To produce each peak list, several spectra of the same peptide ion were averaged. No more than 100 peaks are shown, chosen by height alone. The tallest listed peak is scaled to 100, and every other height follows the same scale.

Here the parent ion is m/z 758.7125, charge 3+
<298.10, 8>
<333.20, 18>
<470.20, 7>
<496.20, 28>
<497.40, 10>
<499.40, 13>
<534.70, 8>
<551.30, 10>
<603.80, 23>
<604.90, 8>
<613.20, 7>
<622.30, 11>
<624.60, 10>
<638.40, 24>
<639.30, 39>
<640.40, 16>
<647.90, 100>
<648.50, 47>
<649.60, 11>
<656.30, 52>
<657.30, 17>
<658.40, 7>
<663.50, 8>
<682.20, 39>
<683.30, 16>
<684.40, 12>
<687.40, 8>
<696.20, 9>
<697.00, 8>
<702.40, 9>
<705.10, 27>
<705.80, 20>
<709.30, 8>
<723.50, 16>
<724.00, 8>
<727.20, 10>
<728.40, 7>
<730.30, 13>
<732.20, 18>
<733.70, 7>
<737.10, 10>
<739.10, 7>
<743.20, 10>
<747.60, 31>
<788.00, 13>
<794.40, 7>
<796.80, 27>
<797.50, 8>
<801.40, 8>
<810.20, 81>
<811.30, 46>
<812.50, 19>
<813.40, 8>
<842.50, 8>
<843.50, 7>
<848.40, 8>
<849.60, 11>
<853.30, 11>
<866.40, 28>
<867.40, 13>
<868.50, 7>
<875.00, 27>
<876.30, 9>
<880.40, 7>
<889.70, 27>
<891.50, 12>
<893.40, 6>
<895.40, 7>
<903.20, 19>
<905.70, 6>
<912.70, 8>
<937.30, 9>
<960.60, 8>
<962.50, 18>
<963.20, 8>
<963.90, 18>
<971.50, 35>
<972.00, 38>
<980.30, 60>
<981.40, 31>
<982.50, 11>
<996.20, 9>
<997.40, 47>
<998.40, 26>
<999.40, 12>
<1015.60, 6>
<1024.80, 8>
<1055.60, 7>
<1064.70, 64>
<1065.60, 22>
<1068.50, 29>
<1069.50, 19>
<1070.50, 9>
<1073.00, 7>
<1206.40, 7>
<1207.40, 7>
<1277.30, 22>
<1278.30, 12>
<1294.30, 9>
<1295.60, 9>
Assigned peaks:
y2	333.20
y3	496.20
y4	682.20
y5	811.30
y6	997.40
y7	1068.50
y7^2	534.70
y9^2	647.90
y10^2	705.10
y12^2	810.20
y14^2	903.20
y16^2	996.20
b5	470.20
b7	656.30
b9	866.40
b12^2	603.80
b13^2	639.30
b15^2	796.80
b17^2	971.50
b18^2	1064.70
b9-H2O	848.40
b14-H2O^2	723.50
b15-H2O^2	788.00
b18-H2O^2	1055.60
b10-H2O or b17-H2O^2	962.50
y3 iso1	497.40
b7 iso1	657.30
y4 iso1	683.30
b9 iso1	867.40
y6 iso1	998.40
y7 iso1	1069.50
Match: ILGSVGEPINPEAWEWYWK
Reliability: very high
PTMs: none | Elemental formula: C110H152N24O29 | Calculated mass: 2273.1157 Da | Share of listed intensity explained: 50% | Bonds covered: 12 of 18 | Organism: Escherichia coli

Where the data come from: The sample was obtained from Escherichia coli. Ions fragmented via CID. The fragment scans are low resolution (about ±0.5 m/z).